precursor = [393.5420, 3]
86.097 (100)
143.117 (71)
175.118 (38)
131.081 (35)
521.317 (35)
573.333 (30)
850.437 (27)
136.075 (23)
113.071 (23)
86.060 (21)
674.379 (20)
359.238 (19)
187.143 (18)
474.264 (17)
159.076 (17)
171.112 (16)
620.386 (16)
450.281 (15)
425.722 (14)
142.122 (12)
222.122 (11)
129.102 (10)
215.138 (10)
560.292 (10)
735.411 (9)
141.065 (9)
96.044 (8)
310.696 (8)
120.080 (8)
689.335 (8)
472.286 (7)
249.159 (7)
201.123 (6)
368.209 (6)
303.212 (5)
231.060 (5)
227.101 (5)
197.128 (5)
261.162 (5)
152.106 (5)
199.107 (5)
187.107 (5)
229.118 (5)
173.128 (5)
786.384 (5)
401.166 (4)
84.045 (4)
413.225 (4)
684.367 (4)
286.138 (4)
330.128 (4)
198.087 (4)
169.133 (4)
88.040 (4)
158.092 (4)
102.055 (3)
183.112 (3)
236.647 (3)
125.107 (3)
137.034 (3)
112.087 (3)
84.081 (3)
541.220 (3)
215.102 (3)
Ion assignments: 175.12 [y1] | 303.21 [y2] | 450.28 [y3] | 521.32 [y4] | 261.16 [y4(2+)] | 620.39 [y5] | 310.70 [y5(2+)] | 735.41 [y6] | 368.21 [y6(2+)] | 850.44 [y7] | 425.72 [y7(2+)] | 159.08 [b2] | 158.09 [y1-NH3] | 141.07 [b2-H2O] | 198.09 [b3-H2O] | 541.22 [b6-H2O] | 131.08 [a2] | 143.12 [int GI-CO] | 171.11 [int GI] | 187.11 [int DV-CO] | 201.12 [int ID-CO] | 215.10 [int DV] | 229.12 [int ID] | 231.06 [int DD] | 286.14 [int GID] | 330.13 [int DDV] | 401.17 [int GIDD] | 84.08 [immonium K-NH3] | 86.10 [immonium L/I] | 88.04 [immonium D] | 112.09 [immonium R-NH3] | 120.08 [immonium F]
Proposed peptide: GTGIDDVAFKR
ID confidence: 0.99
PTMs: none
Formula: C51H83N15O17
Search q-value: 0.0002
Protein match: Nicotinate-nucleotide--dimethylbenzimidazole phosphoribosyltransferase (cobT, A0A0K2GBR3)
Position in protein: 203-213
Species: Nitrospira moscoviensis
Probable second peptide in the scan: LTVDLAR (2+), giving 215.14 [b2] | 359.24 [y3] | 474.26 [y4] | 573.33 [y5] | 674.38 [y6]

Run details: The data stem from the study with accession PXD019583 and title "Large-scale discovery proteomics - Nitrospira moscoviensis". organism=Nitrospira moscoviensis. Conditions of this sample: run type: fraction series; strain: M-1; genome: NZ_CP011801.1; material: cells; medium: NOB mineral salts medium with nitrite; setting: membrane bioreactor, steady state; extract: soluble protein fraction, high pH reversed-phase fractionated; fraction: high pH fraction 3. Digestion: trypsin. Analysis was carried out on Q Exactive.